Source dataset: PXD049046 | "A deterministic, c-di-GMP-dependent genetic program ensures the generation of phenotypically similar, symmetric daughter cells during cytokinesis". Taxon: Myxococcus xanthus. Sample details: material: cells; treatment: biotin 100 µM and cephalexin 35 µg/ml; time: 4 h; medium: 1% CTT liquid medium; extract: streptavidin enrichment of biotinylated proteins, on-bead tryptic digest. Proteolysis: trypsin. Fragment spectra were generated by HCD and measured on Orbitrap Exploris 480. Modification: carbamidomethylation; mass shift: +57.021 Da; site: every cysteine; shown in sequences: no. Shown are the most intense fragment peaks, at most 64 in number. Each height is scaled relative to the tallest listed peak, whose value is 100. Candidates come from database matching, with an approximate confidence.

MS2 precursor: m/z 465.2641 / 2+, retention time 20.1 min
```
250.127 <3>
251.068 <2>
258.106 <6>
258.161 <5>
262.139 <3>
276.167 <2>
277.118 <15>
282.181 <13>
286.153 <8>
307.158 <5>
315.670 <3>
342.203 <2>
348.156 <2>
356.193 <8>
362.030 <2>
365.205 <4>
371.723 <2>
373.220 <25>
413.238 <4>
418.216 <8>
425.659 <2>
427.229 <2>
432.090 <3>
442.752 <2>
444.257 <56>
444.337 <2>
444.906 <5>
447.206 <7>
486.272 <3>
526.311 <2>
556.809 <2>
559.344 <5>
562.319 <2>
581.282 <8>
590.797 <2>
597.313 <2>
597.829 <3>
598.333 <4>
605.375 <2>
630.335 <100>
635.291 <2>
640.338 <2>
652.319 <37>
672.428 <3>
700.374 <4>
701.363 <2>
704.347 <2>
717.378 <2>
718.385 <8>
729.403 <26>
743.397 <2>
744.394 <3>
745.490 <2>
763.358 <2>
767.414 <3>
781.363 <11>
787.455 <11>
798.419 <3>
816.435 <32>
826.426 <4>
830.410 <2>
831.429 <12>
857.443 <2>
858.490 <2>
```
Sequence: LSVWAPTR - confident
Modifications: none
Formula: C43H68N12O11
Precursor mass error: +0.6 ppm
Explained intensity: 58%
Cleavages seen: 6 of 7
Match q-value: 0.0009
Explained peaks: 258.161 int. VW-CO, 276.167 y2+, 282.181 b3-H2O+, 286.153 int. VW, 307.158 y5-NH3++, 315.670 y5++, 356.193 y3-NH3+, 365.205 y6++, 373.220 y3+, 427.229 y4-NH3+, 444.257 y4+, 486.272 b4+, 630.335 y5+, 729.403 y6+, 798.419 y7-H2O+, 816.435 y7+
Probable second peptide in the scan: FEAYGWR/2 at m/z 464.72, with 277.118 b2+, 348.156 b3+, 418.216 y3+, 581.282 y4+, 652.319 y5+, 781.363 y6+